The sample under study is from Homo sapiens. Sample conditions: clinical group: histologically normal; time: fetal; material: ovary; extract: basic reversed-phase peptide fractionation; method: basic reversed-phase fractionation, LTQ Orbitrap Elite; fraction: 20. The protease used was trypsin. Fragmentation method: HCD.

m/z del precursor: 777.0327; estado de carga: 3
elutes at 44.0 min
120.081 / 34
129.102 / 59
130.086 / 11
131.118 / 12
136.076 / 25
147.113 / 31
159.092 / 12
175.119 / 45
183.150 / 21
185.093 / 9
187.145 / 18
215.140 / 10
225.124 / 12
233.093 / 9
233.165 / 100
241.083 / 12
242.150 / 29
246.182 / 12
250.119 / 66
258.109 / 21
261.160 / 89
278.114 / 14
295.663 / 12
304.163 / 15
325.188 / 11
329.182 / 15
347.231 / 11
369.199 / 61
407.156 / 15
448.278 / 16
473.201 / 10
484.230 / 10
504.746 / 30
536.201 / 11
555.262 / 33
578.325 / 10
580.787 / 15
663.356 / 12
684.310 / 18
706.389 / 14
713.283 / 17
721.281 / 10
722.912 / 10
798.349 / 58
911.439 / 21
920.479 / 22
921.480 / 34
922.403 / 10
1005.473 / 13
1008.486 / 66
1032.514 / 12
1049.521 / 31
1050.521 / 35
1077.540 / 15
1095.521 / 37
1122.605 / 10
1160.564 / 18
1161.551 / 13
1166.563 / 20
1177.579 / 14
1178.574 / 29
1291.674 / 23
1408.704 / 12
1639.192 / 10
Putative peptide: NYEENAKAELASPLNEADGHR with an M+1 precursor (90%)
PTMs: none; Elemental formula: C97H150N30O37; Matched intensity: 38%; Protein: BBSome complex member BBS2 (BBS2, Q9BXC9); Residues: 354-374; Measured neutral mass: 2328.076 Da (M+1 peak); Stretches of unproven order: N1-Y2, N5-A6, K7-A8, E9-L10, G19-H20
Annotation:
120.081 / 34 none
129.102 / 59 none
130.086 / 11 none
131.118 / 12 none
136.076 / 25 imm Y
147.113 / 31 none
159.092 / 12 none
175.119 / 45 y1
183.150 / 21 none
185.093 / 9 none
187.145 / 18 none
215.140 / 10 none
225.124 / 12 none
233.093 / 9 none
233.165 / 100 none
241.083 / 12 none
242.150 / 29 none
246.182 / 12 none
250.119 / 66 a2
258.109 / 21 none
261.160 / 89 none
278.114 / 14 b2
295.663 / 12 none
304.163 / 15 none
325.188 / 11 internal PLN
329.182 / 15 internal KAE
347.231 / 11 none
369.199 / 61 y3
407.156 / 15 b3
448.278 / 16 none
473.201 / 10 none
484.230 / 10 y4
504.746 / 30 y9^2
536.201 / 11 b4
555.262 / 33 y5
578.325 / 10 none
580.787 / 15 none
663.356 / 12 none
684.310 / 18 y6
706.389 / 14 none
713.283 / 17 none
721.281 / 10 b6
722.912 / 10 none
798.349 / 58 y7
911.439 / 21 y8
920.479 / 22 none
921.480 / 34 none
922.403 / 10 none
1005.473 / 13 none
1008.486 / 66 y9
1032.514 / 12 none
1049.521 / 31 none
1050.521 / 35 none
1077.540 / 15 none
1095.521 / 37 y10
1122.605 / 10 none
1160.564 / 18 none
1161.551 / 13 none
1166.563 / 20 y11
1177.579 / 14 none
1178.574 / 29 none
1291.674 / 23 none
1408.704 / 12 y13
1639.192 / 10 none